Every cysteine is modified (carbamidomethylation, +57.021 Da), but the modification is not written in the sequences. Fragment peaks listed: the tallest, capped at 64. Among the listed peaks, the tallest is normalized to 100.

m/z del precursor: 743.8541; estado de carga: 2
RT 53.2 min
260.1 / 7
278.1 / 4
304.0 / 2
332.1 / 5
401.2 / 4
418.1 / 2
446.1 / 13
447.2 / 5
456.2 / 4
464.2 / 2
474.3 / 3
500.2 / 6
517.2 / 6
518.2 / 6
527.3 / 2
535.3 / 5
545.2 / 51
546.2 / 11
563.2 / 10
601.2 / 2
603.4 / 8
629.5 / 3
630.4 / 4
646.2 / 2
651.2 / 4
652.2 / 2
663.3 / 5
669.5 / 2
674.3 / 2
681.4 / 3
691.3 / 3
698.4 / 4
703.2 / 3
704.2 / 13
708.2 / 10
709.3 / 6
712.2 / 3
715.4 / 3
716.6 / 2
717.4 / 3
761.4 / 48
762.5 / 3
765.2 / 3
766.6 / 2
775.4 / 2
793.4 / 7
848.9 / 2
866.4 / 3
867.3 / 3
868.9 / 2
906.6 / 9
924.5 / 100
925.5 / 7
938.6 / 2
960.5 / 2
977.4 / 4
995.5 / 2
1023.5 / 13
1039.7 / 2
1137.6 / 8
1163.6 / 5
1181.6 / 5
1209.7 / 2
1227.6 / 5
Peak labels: 260.1: y2, 332.1: b3-H2O, 446.1: b4-H2O, 456.2: y4-H2O, 464.2: b4, 474.3: y4, 535.3: a5, 545.2: b5-H2O, 563.2: b5, 603.4: y5, 698.4: a6, 704.2: y6, 708.2: b6-H2O, 761.4: y7, 762.5: y7 M+1, 765.2: b7-H2O, 866.4: b8-H2O, 906.6: y8-H2O, 924.5: y8, 925.5: y8 M+1, 995.5: b9-H2O, 1023.5: y9, 1137.6: y10, 1227.6: b11
ID: EGYNVYGTES[Formyl]VKI (prob. 0.90)
Precursor error: -3.4 ppm
Cleavages seen: 8 of 12
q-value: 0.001
Measured neutral mass: 1485.694 Da

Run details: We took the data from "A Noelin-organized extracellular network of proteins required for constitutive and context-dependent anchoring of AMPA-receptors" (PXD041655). The study covers Mus musculus and Rattus norvegicus. Sample details: method: Orbitrap Elite, nanoLC-MS/MS, CID top-10, positive; genotype: Noelin-1/2/3 triple knockout; treatment: affinity purification with anti-GluA1-4 antibody mix. Proteins were subjected to digestion with trypsin. These are CID spectra. Fragments were measured at unit resolution, so match them within 0.5 m/z.